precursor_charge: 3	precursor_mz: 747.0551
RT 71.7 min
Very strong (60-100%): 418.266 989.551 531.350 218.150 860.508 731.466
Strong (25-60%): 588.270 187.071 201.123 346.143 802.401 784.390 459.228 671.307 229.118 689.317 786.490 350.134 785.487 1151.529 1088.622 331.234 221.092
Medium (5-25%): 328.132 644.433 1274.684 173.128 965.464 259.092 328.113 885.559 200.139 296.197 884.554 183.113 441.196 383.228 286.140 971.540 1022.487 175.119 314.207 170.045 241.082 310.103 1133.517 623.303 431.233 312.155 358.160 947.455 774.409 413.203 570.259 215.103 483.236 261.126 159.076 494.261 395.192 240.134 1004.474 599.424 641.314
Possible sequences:
1) PTM[Oxidation]IETLYGEVEESILSIAK [very high, 99%]
Mods: oxidation on M3
Formula: C99H163N21O35S
Precursor error: +4.2 ppm
Source protein: 3-deoxy-D-manno-octulosonate 8-phosphate phosphatase KdsC (kdsC, B6EMA6)
Protein positions: 2-21
Protein's organism: Aliivibrio salmonicida
Fragment matches: 159.08 internal GE-28 | 187.07 internal GE | 200.14 y2-18 | 201.12 y2-17 | 218.15 y2 | 221.09 internal YG | 229.12 internal EV | 241.08 internal EE-18 | 259.09 internal EE | 261.13 internal M[Oxidation]I | 286.14 internal GEV | 314.21 y3-17 | 328.13 b3-18 | 331.23 y3 | 346.14 b3 | 350.13 internal YGE | 358.16 internal EVE | 418.27 y4 | 431.23 a4 | 459.23 b4 | 531.35 y5 | 570.26 b5-18 | 588.27 b5 | 644.43 y6 | 671.31 b6-18 | 689.32 b6 | 731.47 y7 | 774.41 a7 | 784.39 b7-18 | 802.40 b7 | 860.51 y8 | 947.46 b8-18 | 965.46 b8 | 971.54 y9-18 | 989.55 y9 | 1004.47 b9-18 | 1022.49 b9 | 1088.62 y10 | 1133.52 b10-18 | 1151.53 b10 | 1274.68 y12

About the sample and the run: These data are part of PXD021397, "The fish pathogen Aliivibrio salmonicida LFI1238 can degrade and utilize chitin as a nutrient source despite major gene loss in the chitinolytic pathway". The sample analysed here came from Aliivibrio salmonicida LFI1238. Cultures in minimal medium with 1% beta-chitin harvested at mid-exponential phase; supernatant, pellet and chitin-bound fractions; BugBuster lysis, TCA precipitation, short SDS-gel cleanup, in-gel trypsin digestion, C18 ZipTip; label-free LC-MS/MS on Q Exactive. Conditions of this sample: strain: LFI1238; medium: minimal medium with 1% beta-chitin as sole carbon source; time: mid-exponential phase. The digestion used trypsin. These are HCD spectra acquired on Q Exactive.